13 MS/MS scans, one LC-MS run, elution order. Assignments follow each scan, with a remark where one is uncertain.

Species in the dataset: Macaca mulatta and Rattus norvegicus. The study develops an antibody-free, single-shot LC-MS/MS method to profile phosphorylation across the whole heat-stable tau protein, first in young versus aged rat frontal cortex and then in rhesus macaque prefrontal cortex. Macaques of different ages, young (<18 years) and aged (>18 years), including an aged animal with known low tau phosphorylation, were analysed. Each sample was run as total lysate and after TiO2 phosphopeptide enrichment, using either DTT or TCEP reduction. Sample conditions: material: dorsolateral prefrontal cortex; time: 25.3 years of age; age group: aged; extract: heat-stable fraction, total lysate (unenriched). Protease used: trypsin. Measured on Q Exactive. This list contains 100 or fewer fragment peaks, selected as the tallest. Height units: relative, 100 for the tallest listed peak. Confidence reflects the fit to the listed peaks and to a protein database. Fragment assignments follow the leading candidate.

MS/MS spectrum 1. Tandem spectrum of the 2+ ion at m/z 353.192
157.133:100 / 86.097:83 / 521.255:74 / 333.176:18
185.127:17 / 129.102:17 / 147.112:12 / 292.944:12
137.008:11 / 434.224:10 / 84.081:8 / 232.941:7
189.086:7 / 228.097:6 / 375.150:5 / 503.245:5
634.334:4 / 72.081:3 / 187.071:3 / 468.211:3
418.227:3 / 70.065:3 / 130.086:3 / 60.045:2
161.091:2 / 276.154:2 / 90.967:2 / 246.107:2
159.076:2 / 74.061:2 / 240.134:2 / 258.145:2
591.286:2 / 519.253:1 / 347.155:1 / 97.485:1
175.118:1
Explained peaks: 147.112 y1 +K, 276.154 y2 +E, 333.176 y3 +G, 434.224 y4 +T, 521.255 y5 +S, 634.334 y6 +L, 185.127 b2 +AL, 129.102 y1-H2O, 130.086 y1-NH3, 258.145 y2-H2O, 503.245 y5-H2O, 157.133 a2, 159.076 internal-TG, 161.091 internal-ST-CO, 187.071 internal-GE, 189.086 internal-ST, 228.097 internal-STG-H2O, 246.107 internal-STG, 375.150 internal-STGE, 60.045 immonium S, 74.061 immonium T, 84.081 immonium K-NH3, 86.097 immonium L/I
Call: ALSTGEK (confidence 95%)

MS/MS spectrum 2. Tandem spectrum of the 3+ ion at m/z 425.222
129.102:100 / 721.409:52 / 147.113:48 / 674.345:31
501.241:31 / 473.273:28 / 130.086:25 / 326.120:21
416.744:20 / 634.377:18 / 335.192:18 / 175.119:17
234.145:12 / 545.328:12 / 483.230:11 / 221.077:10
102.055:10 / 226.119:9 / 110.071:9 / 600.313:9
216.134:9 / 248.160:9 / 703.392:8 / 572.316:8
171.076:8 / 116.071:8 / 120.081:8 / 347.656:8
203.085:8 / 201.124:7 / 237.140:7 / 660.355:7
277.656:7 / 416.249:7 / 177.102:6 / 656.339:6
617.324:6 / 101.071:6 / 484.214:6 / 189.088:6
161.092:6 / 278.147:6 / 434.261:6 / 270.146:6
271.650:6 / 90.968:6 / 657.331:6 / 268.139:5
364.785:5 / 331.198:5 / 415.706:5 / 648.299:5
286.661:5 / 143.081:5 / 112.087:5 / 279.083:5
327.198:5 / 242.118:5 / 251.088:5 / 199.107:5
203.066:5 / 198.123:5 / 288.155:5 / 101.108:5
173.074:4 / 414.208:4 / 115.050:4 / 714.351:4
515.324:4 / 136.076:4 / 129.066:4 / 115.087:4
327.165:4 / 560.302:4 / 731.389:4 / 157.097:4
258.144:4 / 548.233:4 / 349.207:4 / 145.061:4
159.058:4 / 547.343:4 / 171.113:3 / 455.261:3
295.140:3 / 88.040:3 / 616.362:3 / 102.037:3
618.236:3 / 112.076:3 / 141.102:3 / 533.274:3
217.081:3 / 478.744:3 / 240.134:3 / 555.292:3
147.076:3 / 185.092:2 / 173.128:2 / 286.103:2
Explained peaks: 147.113 y1 +K, 248.160 y2 +T, 473.273 y4 +PQ, 237.140 y4++, 560.302 y5 +S, 617.324 y6 +G, 674.345 y7 +G, 414.208 b3 +QRE, 501.241 b4 +S, 600.313 b5 +V, 657.331 b6 +G, 714.351 b7 +G, 129.102 y1-H2O, 130.086 y1-NH3, 116.071 y2-NH3++, 455.261 y4-H2O, 271.650 y5-H2O++, 656.339 y7-H2O, 268.139 b2-NH3, 483.230 b4-H2O, 484.214 b4-NH3, 242.118 b4-H2O++, 101.071 a1, 572.316 a5, 327.165 internal-PQT, 101.108 immonium K, 102.055 immonium E, 112.087 immonium R-NH3
Call: QRESVGGSPQTK (confidence 99%)
Likely also present: KSSLVTSK (2+, m/z 425.26): 216.134 b2, 234.145 y2, 335.192 y3, 416.249 b4, 434.261 y4, 547.343 y5, 616.362 b6, 634.377 y6, 721.409 y7

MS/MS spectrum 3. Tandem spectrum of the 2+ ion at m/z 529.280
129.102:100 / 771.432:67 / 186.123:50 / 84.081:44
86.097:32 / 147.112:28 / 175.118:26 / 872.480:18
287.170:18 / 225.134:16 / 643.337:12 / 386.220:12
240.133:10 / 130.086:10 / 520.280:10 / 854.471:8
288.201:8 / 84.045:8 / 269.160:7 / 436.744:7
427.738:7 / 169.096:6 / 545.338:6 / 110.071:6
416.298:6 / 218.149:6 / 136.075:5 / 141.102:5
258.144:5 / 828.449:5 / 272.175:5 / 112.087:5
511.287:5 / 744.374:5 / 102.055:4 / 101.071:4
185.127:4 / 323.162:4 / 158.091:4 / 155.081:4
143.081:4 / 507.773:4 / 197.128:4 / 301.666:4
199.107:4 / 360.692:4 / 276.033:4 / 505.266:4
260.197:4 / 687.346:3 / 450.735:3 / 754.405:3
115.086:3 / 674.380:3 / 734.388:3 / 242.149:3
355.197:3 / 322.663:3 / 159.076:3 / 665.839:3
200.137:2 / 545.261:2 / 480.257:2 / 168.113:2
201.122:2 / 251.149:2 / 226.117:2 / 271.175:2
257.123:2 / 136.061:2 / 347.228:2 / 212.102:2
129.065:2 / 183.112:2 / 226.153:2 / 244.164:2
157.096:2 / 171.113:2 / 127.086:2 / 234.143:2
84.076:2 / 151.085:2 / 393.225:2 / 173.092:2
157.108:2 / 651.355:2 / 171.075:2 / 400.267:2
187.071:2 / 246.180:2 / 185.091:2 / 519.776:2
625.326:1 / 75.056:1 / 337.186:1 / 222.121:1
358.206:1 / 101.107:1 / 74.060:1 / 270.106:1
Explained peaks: none made
Call: no confident match

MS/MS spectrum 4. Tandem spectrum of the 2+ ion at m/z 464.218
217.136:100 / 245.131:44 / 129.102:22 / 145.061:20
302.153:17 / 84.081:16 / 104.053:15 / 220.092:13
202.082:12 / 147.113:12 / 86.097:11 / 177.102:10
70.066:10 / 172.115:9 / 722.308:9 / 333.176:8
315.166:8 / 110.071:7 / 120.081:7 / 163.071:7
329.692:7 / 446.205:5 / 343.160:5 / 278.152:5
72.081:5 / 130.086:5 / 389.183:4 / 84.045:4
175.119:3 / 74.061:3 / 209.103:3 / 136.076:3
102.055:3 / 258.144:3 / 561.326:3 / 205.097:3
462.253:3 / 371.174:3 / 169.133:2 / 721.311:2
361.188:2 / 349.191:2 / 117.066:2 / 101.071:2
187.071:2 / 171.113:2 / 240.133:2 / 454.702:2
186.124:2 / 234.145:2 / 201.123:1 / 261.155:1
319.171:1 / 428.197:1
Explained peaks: none made
Call: not identified

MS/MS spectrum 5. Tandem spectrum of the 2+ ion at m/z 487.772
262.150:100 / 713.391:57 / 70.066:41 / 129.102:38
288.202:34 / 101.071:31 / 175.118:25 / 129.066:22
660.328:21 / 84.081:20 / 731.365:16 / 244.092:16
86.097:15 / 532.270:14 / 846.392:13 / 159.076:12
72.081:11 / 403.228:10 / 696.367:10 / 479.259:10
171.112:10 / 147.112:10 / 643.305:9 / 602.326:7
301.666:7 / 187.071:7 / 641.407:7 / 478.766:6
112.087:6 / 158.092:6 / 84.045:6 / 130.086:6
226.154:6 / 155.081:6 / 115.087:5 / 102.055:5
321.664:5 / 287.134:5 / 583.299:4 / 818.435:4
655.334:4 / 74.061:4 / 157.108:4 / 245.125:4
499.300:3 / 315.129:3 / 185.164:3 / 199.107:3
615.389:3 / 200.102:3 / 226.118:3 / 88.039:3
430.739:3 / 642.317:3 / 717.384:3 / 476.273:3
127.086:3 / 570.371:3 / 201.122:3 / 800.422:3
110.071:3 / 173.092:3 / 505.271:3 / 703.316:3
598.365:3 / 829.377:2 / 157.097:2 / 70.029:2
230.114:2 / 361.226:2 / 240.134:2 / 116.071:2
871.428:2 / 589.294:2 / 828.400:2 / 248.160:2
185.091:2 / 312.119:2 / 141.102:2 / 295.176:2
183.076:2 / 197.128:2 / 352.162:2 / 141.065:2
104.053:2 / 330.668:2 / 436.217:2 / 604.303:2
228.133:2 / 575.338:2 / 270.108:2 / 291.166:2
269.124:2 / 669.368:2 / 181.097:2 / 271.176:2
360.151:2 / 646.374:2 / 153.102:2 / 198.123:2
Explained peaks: 175.118 y1 +R, 262.150 y2 +S, 604.303 y5 +QVD, 717.384 y6 +L, 818.435 y7 +T, 499.300 b4, 598.365 b5 +V, 713.391 b6 +D, 800.422 b7 +S, 157.108 y1-H2O, 158.092 y1-NH3, 245.125 y2-NH3, 360.151 y3-NH3, 230.114 y4-NH3++, 696.367 b6-NH3, 570.371 a5, 478.766 precursor-H2O++, 479.259 precursor-NH3++, 72.081 immonium V, 74.061 immonium T, 84.045 immonium Q-NH3, 86.097 immonium L/I, 88.039 immonium D, 101.071 immonium Q, 112.087 immonium R-NH3
Call: RTLQVDSR (confidence 99%)
Likely also present: GADAQEDLR (2+, m/z 487.73): 129.066 b2, 244.092 b3, 288.202 y2, 315.129 b4, 403.228 y3, 532.270 y4, 660.328 y5, 731.365 y6, 846.392 y7

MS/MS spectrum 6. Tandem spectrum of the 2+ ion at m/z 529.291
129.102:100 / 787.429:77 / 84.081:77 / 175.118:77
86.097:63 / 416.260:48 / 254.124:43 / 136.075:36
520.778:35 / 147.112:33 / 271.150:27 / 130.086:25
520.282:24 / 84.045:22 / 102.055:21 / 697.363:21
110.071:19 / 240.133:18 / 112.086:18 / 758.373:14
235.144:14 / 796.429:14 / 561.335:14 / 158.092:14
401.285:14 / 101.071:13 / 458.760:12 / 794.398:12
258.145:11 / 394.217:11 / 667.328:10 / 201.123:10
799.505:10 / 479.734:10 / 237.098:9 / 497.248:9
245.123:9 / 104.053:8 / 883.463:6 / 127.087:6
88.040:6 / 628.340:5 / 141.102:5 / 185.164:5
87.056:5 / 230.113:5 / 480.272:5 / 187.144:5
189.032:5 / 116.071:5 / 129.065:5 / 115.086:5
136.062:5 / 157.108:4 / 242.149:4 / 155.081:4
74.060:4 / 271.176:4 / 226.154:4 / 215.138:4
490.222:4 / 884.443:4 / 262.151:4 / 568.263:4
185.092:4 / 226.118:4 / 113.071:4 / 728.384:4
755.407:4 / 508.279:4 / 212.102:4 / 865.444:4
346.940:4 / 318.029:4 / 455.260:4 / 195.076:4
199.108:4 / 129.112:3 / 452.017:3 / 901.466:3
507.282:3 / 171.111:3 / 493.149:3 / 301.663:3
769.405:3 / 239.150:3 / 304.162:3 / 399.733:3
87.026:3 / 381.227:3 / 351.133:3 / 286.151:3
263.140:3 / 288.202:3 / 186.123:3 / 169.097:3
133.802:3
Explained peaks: 175.118 y1 +R, 262.151 y2 +S, 561.335 y5 +TVV, 787.429 y7 +PE, 394.217 y7++, 271.150 b2 +NR, 497.248 b4 +PE, 697.363 b6 +TV, 796.429 b7 +V, 883.463 b8 +S, 157.108 y1-H2O, 158.092 y1-NH3, 245.123 y2-NH3, 254.124 b2-NH3, 865.444 b8-H2O, 87.056 a1, 520.282 precursor-H2O++, 520.778 precursor-NH3++, 74.060 immonium T, 84.045 immonium E-H2O, 102.055 immonium E, 112.086 immonium R-NH3, 129.112 immonium R
Call: NRPETVVSR (confidence 98%)

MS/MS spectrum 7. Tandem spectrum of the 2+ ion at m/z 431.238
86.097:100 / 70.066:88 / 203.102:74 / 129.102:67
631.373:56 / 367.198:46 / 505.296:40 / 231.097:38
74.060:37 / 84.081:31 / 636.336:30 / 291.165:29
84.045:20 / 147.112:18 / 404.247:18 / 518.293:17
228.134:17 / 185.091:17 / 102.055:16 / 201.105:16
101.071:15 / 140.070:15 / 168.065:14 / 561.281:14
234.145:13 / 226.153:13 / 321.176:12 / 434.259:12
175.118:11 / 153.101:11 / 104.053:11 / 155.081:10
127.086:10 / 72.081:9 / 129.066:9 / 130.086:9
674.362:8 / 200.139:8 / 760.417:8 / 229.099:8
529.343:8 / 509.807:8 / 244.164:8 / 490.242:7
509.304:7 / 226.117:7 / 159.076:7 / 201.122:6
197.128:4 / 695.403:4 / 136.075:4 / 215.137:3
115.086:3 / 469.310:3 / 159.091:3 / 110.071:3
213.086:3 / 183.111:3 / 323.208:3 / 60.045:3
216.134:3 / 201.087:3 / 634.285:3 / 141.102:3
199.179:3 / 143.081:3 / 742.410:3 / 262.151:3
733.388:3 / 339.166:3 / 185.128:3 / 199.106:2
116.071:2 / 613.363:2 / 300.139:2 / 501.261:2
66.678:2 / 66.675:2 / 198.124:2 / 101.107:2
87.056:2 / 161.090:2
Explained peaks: 147.112 y1 +K, 234.145 y2 +S, 291.165 y3 +G, 404.247 y4 +I, 518.293 y5 +N, 631.373 y6 +L, 760.417 y7 +E, 231.097 b2 +TE, 129.102 y1-H2O, 130.086 y1-NH3, 216.134 y2-H2O, 501.261 y5-NH3, 613.363 y6-H2O, 742.410 y7-H2O, 213.086 b2-H2O, 74.060 a1, 203.102 a2, 60.045 immonium S, 84.045 immonium E-H2O, 84.081 immonium K-NH3, 86.097 immonium L/I, 87.056 immonium N, 101.107 immonium K, 102.055 immonium E
Call: TELNIGSK (confidence 99%)
Likely also present: AGPMALSSK (2+, m/z 431.23): 129.066 b2, 226.117 b3, 321.176 y3, 434.259 y4, 505.296 y5, 636.336 y6, 733.388 y7

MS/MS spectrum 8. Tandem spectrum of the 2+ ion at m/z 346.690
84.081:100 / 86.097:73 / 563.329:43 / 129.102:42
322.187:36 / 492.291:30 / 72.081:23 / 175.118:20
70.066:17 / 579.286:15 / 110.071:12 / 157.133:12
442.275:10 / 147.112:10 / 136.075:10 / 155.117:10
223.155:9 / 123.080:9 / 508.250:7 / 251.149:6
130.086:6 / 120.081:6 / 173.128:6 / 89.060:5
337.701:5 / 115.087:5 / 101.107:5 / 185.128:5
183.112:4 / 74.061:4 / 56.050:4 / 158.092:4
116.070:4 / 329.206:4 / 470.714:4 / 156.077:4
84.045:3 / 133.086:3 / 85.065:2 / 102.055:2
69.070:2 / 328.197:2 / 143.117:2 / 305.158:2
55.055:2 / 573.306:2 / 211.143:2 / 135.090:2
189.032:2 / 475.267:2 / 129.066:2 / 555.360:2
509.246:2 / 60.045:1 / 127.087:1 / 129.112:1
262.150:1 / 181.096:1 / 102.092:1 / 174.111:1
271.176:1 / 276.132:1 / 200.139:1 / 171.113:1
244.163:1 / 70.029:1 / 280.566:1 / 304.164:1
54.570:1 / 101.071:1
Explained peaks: none made
Call: no reliable match

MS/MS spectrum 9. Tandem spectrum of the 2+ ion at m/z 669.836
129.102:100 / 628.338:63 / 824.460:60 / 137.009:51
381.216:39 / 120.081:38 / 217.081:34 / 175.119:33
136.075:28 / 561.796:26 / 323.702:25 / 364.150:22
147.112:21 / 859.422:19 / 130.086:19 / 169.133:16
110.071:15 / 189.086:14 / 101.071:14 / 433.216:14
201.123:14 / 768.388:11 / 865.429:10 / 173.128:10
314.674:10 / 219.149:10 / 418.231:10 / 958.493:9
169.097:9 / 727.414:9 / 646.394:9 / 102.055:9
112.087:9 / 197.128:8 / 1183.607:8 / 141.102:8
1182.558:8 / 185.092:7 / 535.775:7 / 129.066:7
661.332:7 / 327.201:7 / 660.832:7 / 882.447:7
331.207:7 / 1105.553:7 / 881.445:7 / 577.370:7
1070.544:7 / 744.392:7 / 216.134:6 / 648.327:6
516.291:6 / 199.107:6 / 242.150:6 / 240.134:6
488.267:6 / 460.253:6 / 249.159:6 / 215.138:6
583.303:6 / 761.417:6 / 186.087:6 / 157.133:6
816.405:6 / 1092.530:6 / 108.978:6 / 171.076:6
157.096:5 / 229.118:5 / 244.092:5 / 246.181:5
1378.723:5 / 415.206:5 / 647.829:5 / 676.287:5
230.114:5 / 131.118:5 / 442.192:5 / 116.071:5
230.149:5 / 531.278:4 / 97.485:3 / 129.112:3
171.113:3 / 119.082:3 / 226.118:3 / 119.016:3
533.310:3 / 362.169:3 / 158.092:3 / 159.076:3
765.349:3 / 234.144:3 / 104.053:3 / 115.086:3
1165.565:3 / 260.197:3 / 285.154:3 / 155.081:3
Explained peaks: 175.119 y1 +R, 533.310 y4 +TTR, 646.394 y5 +I, 323.702 y5++, 761.417 y6 +D, 381.216 y6++, 488.267 y8++ +VD, 561.796 y9++ +F, 217.081 b2 +SE, 364.150 b3 +F, 158.092 y1-NH3, 516.291 y4-NH3, 744.392 y6-NH3, 859.422 y7-NH3, 958.493 y8-NH3, 1105.553 y9-NH3, 189.086 a2, 660.832 precursor-H2O++, 362.169 internal-FVD, 102.055 immonium E, 112.087 immonium R-NH3, 120.081 immonium F, 129.112 immonium R, 661.332 precursor-H2O++ isotope
Call: SEFVDDITTRR (confidence 99%)
Likely also present: SSKPTKPAASDLPVPAEGVR (3+, m/z 669.70): 331.207 y3, 460.253 y4, 628.338 y6, 824.460 y8, 1070.544 b11, 1378.723 y14

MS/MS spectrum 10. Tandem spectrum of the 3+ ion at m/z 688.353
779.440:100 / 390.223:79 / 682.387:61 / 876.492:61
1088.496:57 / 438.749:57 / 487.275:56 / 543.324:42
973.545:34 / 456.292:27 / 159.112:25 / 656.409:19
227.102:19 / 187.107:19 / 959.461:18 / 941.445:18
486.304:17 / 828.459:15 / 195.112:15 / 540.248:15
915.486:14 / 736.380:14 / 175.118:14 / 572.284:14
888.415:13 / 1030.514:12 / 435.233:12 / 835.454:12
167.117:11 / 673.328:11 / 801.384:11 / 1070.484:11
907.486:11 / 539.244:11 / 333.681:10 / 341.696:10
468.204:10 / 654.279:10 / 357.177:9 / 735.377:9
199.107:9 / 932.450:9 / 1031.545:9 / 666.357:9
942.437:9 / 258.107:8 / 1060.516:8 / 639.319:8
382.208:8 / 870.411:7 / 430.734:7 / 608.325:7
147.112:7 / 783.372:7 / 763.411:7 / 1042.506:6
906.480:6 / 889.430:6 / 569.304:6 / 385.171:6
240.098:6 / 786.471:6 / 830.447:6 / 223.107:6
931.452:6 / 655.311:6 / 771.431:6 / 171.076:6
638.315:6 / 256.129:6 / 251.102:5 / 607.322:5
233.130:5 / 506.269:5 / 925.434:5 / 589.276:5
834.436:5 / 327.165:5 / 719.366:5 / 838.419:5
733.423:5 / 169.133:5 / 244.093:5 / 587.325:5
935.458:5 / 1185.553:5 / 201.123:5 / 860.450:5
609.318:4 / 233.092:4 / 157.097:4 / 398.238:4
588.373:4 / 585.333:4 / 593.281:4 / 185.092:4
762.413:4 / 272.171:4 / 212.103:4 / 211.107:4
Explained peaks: none made
Call: none found
Several fragments fit a peptide of similar m/z: YSALHTQSAEPPPPEPARI (3+, m/z 687.69): 251.102 b2, 456.292 y4, 572.284 b5, 585.333 y5, 673.328 b6, 682.387 y6, 779.440 y7, 801.384 b7, 876.492 y8, 888.415 b8, 959.461 b9, 973.545 y9, 1088.496 b10, 1185.553 b11

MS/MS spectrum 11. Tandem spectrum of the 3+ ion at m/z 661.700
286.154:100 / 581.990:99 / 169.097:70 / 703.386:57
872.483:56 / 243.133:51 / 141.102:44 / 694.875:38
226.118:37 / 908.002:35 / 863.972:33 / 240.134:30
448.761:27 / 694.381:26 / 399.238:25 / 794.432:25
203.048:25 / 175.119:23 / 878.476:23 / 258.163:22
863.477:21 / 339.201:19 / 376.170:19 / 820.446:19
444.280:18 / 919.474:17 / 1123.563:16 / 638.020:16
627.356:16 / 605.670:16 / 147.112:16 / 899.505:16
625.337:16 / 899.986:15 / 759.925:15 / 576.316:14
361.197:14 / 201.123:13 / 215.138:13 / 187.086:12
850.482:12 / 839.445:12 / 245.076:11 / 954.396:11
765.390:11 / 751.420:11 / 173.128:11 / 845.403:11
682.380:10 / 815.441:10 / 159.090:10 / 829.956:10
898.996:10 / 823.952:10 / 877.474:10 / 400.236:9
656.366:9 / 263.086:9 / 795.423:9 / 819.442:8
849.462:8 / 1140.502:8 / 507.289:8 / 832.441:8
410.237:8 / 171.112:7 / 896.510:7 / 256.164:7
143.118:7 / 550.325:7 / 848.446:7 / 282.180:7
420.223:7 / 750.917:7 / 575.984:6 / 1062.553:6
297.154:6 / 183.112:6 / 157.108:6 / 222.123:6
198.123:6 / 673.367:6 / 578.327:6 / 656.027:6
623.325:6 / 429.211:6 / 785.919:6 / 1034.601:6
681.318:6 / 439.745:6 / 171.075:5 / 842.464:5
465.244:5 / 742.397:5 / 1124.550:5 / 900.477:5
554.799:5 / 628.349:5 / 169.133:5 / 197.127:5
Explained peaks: 175.119 y1 +R, 896.510 y7, 448.761 y7++, 554.799 y9++ +PD, 703.386 y12++ +PSI, 759.925 y13++ +L, 823.952 y14++ +Q, 872.483 y15++ +P, 581.990 y15+++, 908.002 y16++ +A, 605.670 y16+++, 638.020 y17+++ +P, 169.097 b2 +AP, 240.134 b3 +A, 465.244 b5 +PQ, 578.327 b6 +L, 157.108 y1-H2O, 286.154 y2-NH3, 694.381 y12-H2O++, 694.875 y12-NH3++, 750.917 y13-H2O++, 751.420 y13-NH3++, 815.441 y14-NH3++, 863.477 y15-H2O++, 863.972 y15-NH3++, 898.996 y16-H2O++, 222.123 b3-H2O, 832.441 b16-NH3++, 141.102 a2, 656.027 precursor-NH3+++, 173.128 internal-SI-CO, 183.112 internal-SI-H2O, 198.123 internal-PQ-CO, 201.123 internal-SI, 226.118 internal-PQ, 297.154 internal-APQ, 339.201 internal-PQL, 410.237 internal-APQL, 507.289 internal-PAPQL, 656.366 precursor-NH3+++ isotope, 899.505 y16-H2O++ isotope
Call: APAPQLPSIPDRSPRPQR (confidence 99%)

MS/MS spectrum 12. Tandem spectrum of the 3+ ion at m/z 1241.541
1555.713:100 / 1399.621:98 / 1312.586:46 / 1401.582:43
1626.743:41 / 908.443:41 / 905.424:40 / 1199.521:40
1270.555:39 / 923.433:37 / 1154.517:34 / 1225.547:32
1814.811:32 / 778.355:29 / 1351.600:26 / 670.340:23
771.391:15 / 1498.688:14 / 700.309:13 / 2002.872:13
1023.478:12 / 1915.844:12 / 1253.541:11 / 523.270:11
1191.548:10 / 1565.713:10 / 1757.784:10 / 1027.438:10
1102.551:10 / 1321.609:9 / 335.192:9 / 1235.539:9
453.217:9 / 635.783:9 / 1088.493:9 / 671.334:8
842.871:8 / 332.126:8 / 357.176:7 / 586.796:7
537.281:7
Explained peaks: 335.192 y3 +TSK, 523.270 y5 +ST, 670.340 y6 +F, 771.391 y7 +T, 908.443 y8 +H, 1023.478 y9 +D, 1154.517 y10 +M, 1225.547 y11 +A, 1312.586 y12 +S, 1399.621 y13 +S, 700.309 y13++, 1498.688 y14 +V, 1555.713 y15 +G, 778.355 y15++, 1626.743 y16 +A, 1757.784 y17 +M, 1814.811 y18 +G, 1915.844 y19 +T, 2002.872 y20 +S, 1253.541 y25++, 1351.600 y27++ +PV, 923.433 b10-H3PO4, 1199.521 b12-H2O, 1270.555 b13-H2O, 635.783 b13-H2O++, 1321.609 b14-H3PO4, 1401.582 b14-H2O, 1235.539 precursor-H2O+++, 332.126 internal-AME
Call: EPGSGAARQS[+79.9663]PVAMETASTGMAGVSSAMDHTFSTTSK (confidence 70%); EPGS[+79.9663]GAARQSPVAMETASTGMAGVSSAMDHTFSTTSK (confidence 25%)

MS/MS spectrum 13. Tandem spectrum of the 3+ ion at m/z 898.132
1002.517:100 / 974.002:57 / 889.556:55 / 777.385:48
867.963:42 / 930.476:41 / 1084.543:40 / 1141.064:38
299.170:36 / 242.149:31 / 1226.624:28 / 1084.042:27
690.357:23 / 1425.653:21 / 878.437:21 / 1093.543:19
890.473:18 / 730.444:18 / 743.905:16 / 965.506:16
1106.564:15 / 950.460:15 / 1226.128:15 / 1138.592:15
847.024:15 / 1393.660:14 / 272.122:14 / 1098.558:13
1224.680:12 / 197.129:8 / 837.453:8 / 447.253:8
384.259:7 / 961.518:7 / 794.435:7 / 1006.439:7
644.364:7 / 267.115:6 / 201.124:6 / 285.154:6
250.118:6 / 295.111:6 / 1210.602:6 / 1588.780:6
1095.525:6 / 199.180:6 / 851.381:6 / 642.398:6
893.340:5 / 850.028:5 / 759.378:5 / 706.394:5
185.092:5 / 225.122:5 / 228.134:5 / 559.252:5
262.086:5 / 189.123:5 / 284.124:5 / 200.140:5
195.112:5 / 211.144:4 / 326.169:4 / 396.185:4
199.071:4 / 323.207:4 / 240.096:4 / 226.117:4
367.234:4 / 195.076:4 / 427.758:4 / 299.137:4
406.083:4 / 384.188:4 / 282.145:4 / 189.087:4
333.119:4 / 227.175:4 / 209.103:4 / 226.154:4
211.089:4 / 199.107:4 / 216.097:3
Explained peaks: 644.364 y6, 743.905 y14++, 794.435 y15++ +T, 867.963 y16++ +F, 974.002 y18++ +PD, 1002.517 y19++ +G, 1084.042 y20++ +Y, 1141.064 y21++ +N, 1226.128 y23++ +GI, 242.149 b2 +LQ, 299.170 b3 +G, 225.122 b2-NH3, 282.145 b3-NH3, 285.154 internal-GIN, 1084.543 y20++ isotope, 1226.624 y23++ isotope
Call: LQGINYGPDFTPSFANLGRPALSTR (confidence 90%)